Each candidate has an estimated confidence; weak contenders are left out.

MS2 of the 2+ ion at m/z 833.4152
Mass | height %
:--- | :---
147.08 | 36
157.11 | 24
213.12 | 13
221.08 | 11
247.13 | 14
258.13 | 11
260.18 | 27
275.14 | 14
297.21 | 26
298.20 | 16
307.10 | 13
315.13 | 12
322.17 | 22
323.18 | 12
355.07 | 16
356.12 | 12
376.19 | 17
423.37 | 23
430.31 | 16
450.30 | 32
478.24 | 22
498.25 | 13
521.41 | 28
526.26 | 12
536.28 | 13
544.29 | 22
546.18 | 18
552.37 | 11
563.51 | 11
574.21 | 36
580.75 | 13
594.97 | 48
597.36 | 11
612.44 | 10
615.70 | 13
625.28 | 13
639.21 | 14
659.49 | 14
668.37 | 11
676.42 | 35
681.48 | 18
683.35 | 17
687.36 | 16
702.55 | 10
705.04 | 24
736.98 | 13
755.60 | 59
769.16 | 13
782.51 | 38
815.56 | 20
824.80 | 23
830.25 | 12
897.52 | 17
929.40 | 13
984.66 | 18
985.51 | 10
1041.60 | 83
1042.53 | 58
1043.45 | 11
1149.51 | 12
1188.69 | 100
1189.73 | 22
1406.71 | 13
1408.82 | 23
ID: GVTGYFGSDTHNAVLK 99%
Explained intensity: 61%; Backbone bonds with an ion: 13 of 15; Taxon: Ruminiclostridium cellulolyticum; Observed mass: 1664.816 Da; Order not shown by the fragments: G1-V2, A13-V14
Peak annotations: {"147.08": "y1", "157.11": "b2", "258.13": "b3", "260.18": "y2", "297.21": "b4-H2O", "315.13": "b4", "430.31": "y4", "450.30": "a5", "478.24": "b5", "521.41": "y10^2+", "544.29": "y5", "594.97": "y11^2+", "597.36": "a6", "625.28": "b6", "676.42": "y12^2+", "681.48": "y6", "705.04": "y13^2+", "755.60": "y14^2+", "782.51": "y7", "897.52": "y8", "984.66": "y9", "1041.60": "y10", "1042.53": "y10 13C", "1188.69": "y11", "1189.73": "y11 13C", "1406.71": "b14", "1408.82": "y13"}

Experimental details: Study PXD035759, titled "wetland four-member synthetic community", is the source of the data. Sample conditions: organism: Ruminiclostridium cellulolyticum + Desulfovibrio vulgaris + Methanospirillum hungatei + Methanosaeta concilii; strain: H10 + Hildenborough + JF-1 + GP6; material: cells (quad-culture cell pellet); medium: modified VM medium with 10 g/L cellulose. Enzymatic digestion was performed using trypsin. Acquired on LTQ Orbitrap Elite with HCD. Fragment m/z values are accurate only to about 0.5.